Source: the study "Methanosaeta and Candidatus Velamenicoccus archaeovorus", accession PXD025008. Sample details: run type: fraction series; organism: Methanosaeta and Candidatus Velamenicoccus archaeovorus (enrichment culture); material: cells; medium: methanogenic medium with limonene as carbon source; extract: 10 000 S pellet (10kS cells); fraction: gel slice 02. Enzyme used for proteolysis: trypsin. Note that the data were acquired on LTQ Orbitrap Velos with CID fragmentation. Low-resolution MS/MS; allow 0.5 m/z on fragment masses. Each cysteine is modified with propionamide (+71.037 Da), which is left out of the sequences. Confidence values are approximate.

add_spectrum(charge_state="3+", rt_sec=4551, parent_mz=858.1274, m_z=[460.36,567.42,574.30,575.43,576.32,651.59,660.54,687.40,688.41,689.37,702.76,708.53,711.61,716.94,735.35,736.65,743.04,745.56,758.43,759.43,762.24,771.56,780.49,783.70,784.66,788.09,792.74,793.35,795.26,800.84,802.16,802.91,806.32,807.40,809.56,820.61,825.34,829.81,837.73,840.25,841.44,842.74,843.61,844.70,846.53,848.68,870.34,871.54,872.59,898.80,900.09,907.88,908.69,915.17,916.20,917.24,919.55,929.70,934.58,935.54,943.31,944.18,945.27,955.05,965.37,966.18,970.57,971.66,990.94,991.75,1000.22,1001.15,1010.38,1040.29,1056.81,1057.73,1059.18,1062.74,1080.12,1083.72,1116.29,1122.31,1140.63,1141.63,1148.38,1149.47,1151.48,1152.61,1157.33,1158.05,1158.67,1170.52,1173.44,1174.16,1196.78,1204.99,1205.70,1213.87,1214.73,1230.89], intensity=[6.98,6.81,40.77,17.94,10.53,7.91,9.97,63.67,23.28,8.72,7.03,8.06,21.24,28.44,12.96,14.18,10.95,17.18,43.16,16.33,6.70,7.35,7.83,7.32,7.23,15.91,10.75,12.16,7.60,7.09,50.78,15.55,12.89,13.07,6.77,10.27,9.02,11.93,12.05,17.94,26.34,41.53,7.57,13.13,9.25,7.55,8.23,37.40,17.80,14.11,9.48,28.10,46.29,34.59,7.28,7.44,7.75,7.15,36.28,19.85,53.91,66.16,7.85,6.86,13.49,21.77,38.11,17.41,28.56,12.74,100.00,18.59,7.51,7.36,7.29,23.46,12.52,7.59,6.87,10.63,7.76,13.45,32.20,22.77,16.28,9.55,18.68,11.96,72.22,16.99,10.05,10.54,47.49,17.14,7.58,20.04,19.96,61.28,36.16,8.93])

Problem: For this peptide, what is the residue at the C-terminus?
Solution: Lysine (K)

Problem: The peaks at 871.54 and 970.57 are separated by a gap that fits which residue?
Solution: Gap of 99.03 observed, consistent with residue mass 99.07 for valine (V).

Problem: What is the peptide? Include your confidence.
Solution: ACDKTDTPFTPAIGIVIALNEALK - 99%

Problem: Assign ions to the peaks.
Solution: y(4) at 460.36; y(5) at 574.30; y(5) isotope at 575.43; b(12)²⁺ at 660.54; y(6) at 687.40; y(6) isotope at 688.41; y(14)²⁺ at 711.61; b(13)²⁺ at 716.94; b(14)²⁺ at 745.56; y(7) at 758.43; y(7) isotope at 759.43; b(15)²⁺ at 802.16; b(7) at 806.32; y(8) at 871.54; y(8) isotope at 872.59; b(17)²⁺ at 907.88; y(18)²⁺ at 934.58; b(18)²⁺ at 943.31; y(9) at 970.57; y(9) isotope at 971.66; b(19)²⁺ at 1000.22; y(10) at 1083.72; y(11) at 1140.63; y(11) isotope at 1141.63; b(10) at 1151.48; b(10) isotope at 1152.61; b(22)²⁺ at 1157.33; b(23)²⁺ at 1213.87

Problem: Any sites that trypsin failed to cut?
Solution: Number missed: 1, directly after K4.

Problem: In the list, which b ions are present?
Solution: b7, b10, b12, b13, b14, b15, b17, b18, b19, b22 and b23.

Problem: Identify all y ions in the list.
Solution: y4, y5, y6, y7, y8, y9, y10, y11, y14 and y18.